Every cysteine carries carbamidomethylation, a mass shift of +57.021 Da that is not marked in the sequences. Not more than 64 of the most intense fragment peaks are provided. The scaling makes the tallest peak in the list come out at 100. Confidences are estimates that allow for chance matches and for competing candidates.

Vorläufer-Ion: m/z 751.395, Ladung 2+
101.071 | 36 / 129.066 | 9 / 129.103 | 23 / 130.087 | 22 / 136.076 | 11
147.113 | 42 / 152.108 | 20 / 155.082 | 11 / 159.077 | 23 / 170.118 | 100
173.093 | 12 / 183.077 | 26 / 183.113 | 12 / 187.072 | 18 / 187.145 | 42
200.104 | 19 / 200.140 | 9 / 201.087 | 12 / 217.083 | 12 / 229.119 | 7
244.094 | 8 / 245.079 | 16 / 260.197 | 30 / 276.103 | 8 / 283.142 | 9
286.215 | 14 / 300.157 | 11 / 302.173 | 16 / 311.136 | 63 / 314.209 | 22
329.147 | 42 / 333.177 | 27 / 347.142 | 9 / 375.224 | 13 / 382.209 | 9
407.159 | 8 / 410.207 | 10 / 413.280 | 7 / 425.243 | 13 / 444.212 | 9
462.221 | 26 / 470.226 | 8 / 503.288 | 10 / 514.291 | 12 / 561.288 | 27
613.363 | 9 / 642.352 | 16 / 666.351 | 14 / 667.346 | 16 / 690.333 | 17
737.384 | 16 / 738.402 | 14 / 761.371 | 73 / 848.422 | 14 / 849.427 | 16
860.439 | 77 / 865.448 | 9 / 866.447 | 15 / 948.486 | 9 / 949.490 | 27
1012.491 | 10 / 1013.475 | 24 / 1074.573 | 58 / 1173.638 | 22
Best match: EAQVK[hydroxyisobutyryl]VAEVEGEK
Match confidence: strong
Mods: hydroxyisobutyrylation on K5
Elemental formula: C64H108N16O25
Monoisotopic mass: 1500.7672 Da
Neutral mass: 1500.775 Da
Order not shown by the fragments: E1-A2, G11-E12
Peak labels: 147.113 is y1, 333.177 is y3, 462.221 is y4, 561.288 is y5, 690.333 is y6, 761.371 is y7, 860.439 is y8, 1074.573 is y9, 1173.638 is y10, 201.087 is b2, 329.147 is b3, 642.352 is b5, 129.103 is y1-H2O, 130.087 is y1-NH3, 444.212 is y4-H2O, 183.077 is b2-H2O, 311.136 is b3-H2O, 410.207 is b4-H2O, 173.093 is a2, 159.077 is EG-CO internal, 187.072 is EG internal, 200.104 is AQ internal, 229.119 is EV internal, 286.215 is VK[hydroxyisobutyryl]-CO internal, 300.157 is VAE internal, 314.209 is VK[hydroxyisobutyryl] internal, 413.280 is VK[hydroxyisobutyryl]V internal, 514.291 is K[hydroxyisobutyryl]VAE internal, 101.071 is imm(Q)

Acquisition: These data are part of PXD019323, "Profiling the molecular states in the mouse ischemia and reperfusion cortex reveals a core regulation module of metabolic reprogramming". Species of origin: Mus musculus. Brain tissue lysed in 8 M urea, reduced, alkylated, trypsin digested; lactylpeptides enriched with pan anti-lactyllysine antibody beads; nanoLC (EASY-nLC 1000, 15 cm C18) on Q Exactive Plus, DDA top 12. Protease used: trypsin. Acquisition: HCD on Q Exactive Plus.